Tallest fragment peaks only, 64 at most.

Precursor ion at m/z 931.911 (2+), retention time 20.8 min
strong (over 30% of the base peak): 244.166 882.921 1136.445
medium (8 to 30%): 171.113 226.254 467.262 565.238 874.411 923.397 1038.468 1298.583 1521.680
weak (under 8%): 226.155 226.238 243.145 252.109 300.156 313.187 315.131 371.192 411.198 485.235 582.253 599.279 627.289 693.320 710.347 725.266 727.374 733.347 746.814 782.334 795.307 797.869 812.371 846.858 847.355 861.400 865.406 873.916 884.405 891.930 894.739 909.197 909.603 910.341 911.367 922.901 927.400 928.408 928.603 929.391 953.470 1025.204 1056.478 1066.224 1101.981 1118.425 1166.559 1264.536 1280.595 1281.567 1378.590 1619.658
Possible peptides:
1. AVEANNKPEGQC(cam)PGS(ph)PK, 0.99
Calculated monoisotopic mass: 1861.8030 Da
Explained intensity: 79%
Cleavages seen: 10 of 16
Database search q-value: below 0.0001
Precursor neutral mass: 1861.807 Da
Explained peaks: 244.166 y(2), 565.238 y(5), 725.266 y(6), 910.341 y(8), 1136.445 y(10), 1264.536 y(11), 1378.590 y(12), 746.814 y(13) 2+, 782.334 y(14) 2+, 846.858 y(15) 2+, 171.113 b(2), 300.156 b(3), 371.192 b(4), 485.235 b(5), 599.279 b(6), 727.374 b(7), 953.470 b(9), 1298.583 b(12), 1619.658 b(15), 226.155 y(2)-H2O, 313.187 y(3)-H3PO4, 467.262 y(5)-H3PO4, 627.289 y(6)-H3PO4, 812.371 y(8)-H3PO4, 1038.468 y(10)-H3PO4, 1118.425 y(10)-H2O, 1166.559 y(11)-H3PO4, 1280.595 y(12)-H3PO4, 733.347 y(14)-H3PO4 2+, 797.869 y(15)-H3PO4 2+, 582.253 b(6)-NH3, 710.347 b(7)-NH3, 1521.680 b(15)-H3PO4, 882.921 precursor-H3PO4 2+, 922.901 precursor-H2O 2+, 923.397 precursor-NH3 2+, 243.145 NK internal, 315.131 EAN internal, 847.355 y(15) 2+ iso1

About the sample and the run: The biological source of the sample is Arabidopsis thaliana. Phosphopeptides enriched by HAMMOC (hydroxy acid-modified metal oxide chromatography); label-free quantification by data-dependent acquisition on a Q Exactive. Conditions of this sample: strain: Col-0; genotype: wild type; material: shoot; treatment: abscisic acid (ABA); dose: 50 µM; time: 90 min; extract: phosphopeptide enrichment (HAMMOC). The enzyme used for digestion was trypsin. These are HCD spectra acquired on Q Exactive.